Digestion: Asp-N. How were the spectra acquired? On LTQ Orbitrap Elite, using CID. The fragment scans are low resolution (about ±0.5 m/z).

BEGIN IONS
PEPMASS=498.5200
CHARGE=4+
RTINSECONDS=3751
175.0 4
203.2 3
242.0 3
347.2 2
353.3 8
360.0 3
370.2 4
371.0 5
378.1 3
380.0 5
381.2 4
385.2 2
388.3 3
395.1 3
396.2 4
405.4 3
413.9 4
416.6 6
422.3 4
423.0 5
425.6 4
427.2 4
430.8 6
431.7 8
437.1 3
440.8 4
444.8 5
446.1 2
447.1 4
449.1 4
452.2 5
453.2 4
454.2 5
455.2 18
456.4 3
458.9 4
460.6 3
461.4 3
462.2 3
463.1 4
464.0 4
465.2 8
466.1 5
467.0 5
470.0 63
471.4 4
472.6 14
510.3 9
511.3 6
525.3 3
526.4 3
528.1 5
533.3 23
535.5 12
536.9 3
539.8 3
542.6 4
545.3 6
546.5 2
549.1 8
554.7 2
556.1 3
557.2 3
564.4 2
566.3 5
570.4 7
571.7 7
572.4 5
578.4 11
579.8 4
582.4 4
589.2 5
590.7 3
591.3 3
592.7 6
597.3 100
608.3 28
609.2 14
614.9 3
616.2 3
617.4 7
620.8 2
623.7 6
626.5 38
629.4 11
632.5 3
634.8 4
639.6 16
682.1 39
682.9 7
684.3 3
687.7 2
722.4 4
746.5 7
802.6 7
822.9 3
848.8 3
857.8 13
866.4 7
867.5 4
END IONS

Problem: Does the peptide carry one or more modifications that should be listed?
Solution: Modifications to report: none.

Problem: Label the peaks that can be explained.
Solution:
597.3,y15+++
682.1,y11++
626.5,y16+++
608.3,y10++
455.2,y11+++
472.6,b9-H2O++
535.5,y13+++
629.4,b6
578.4,y14+++ or b15+++
510.3,y4
549.1,b14+++
347.2,y3

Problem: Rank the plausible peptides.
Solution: DSGKIKFGERYTVYSIK
Estimated probability: 0.99
Runners-up: none close

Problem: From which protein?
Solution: Putative leucine--tRNA ligase, cytoplasmic (lrs1, Q10490), residues 249 to 265.

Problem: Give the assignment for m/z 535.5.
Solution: The signal at m/z 535.5 is annotated y13+++: the last 13 residues (IKFGERYTVYSIK), charge 3+.

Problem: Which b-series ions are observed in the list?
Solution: b6 and b14.

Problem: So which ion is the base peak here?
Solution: Ion: y15+++. m/z: 597.3. Corresponds to the last 15 residues (GKIKFGERYTVYSIK), charge 3+.